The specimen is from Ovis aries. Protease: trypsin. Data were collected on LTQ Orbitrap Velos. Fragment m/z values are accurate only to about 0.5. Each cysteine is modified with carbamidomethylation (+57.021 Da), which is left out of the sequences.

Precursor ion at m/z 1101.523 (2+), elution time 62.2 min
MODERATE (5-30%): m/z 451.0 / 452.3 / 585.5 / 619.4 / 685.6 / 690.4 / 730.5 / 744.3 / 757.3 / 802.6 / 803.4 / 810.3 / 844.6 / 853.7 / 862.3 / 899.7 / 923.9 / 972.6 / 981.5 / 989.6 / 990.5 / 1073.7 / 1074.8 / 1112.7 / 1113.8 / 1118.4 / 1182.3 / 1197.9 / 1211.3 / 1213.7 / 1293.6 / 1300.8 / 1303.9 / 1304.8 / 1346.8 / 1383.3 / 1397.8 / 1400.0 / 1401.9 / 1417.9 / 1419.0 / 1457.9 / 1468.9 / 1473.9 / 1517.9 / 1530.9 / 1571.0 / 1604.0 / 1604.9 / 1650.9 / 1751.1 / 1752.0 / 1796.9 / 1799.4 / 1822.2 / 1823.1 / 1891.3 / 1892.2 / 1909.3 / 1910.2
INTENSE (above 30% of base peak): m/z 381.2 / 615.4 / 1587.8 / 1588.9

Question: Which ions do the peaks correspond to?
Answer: 1587.8 = b14; 615.4 = y5; 1588.9 = b14 isotope; 381.2 = y3; 989.6 = y9; 1822.2 = b16; 1604.0 = y14; 1751.1 = b15; 1417.9 = y13; 1752.0 = b15 isotope; 802.6 = y14++; 1604.9 = y14 isotope; 730.5 = y6; 452.3 = y4; 1823.1 = b16 isotope; 1401.9 = b12; 1300.8 = b11; 1419.0 = y13 isotope; 1910.2 = b17 isotope; 1571.0 = b14-NH3; 990.5 = y9 isotope; 1400.0 = y13-H2O; 1213.7 = b10; 1303.9 = y12; 1909.3 = b17; 1073.7 = y10-NH3; 899.7 = b7; 1112.7 = b9

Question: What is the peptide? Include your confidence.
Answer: IQLEDWNGRTSTADYASFK
Reliability: very high

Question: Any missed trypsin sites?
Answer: After R9; 1 in total.

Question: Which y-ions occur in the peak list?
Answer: y3, y4, y5, y6, y9, y12, y13 and y14.